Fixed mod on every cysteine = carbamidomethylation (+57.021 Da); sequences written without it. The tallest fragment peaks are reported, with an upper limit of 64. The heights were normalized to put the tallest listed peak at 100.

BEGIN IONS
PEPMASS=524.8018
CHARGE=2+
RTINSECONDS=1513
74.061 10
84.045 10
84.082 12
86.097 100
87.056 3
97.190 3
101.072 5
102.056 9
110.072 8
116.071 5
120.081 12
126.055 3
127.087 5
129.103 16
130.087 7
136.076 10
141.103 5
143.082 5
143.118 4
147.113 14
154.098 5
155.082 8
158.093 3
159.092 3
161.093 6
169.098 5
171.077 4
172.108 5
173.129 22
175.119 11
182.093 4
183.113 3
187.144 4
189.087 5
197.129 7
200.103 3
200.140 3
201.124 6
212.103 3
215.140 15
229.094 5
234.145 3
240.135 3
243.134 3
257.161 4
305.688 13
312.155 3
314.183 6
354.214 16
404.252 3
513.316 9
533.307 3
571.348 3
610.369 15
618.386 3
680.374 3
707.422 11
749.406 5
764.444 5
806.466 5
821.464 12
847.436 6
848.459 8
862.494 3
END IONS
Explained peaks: no ion series assigned
Putative peptide: not identified
Measured neutral mass: 1047.589 Da

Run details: The digest was prepared with trypsin. For these measurements the instrument was Q Exactive HF.